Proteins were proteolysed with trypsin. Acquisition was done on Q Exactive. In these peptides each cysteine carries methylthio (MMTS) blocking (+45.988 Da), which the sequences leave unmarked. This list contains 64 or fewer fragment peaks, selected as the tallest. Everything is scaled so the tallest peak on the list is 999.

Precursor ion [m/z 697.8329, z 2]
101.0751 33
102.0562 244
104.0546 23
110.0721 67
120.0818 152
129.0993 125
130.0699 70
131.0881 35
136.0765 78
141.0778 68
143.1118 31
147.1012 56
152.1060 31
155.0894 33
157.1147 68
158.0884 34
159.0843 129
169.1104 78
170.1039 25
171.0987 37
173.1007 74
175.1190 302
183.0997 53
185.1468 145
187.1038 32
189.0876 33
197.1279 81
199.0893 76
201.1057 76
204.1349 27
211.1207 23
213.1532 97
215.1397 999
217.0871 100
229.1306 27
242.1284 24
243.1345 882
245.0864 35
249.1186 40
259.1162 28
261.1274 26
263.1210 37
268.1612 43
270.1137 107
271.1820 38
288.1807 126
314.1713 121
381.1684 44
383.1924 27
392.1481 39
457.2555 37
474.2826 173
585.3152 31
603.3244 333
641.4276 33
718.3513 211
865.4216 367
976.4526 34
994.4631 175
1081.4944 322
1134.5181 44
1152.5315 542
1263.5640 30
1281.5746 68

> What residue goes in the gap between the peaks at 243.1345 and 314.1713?
A residue mass of 71.0371, that of alanine (A), matches the observed gap of 71.0368.

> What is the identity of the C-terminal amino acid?
The residue is arginine (R).

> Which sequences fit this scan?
{"LEASEFDEWIR": "very high"}

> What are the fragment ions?
215.1397 is a2+ | 243.1345 is b2+ | 1152.5315 is y9+ | 865.4216 is y6+ | 603.3244 is y4+ | 1081.4944 is y8+ | 175.1190 is y1+ | 102.0562 is imm E | 718.3513 is y5+ | 994.4631 is y7+ | 474.2826 is y3+ | 120.0818 is imm F | 314.1713 is b3+ | 1281.5746 is y10+ | 1134.5181 is y9-H2O+ | 392.1481 is int(EFD) | 457.2555 is y3-NH3+ | 976.4526 is y7-H2O+ | 585.3152 is y4-H2O+ | 1263.5640 is y10-H2O+ | 383.1924 is b4-H2O+

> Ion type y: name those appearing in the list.
y1, y3, y4, y5, y6, y7, y8, y9 and y10.

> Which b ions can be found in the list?
b2 and b3.